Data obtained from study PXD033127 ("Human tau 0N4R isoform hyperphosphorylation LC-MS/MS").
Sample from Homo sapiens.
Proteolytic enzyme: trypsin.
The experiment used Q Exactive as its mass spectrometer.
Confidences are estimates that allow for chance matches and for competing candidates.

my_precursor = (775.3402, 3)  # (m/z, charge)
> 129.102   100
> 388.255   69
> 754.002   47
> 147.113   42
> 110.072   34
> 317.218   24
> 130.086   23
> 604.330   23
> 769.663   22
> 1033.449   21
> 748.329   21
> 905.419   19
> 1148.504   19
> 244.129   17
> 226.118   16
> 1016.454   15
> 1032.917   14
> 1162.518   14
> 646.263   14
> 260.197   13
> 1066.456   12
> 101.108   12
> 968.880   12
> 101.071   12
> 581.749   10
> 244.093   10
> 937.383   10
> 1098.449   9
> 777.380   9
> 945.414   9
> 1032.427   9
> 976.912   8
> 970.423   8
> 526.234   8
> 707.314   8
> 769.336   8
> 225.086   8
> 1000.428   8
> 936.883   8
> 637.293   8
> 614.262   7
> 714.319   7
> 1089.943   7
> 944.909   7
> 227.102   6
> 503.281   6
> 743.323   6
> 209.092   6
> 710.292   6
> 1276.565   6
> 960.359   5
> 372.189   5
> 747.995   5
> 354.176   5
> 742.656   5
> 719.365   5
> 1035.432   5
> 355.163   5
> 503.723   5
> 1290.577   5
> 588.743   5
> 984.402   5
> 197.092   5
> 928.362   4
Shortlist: unidentified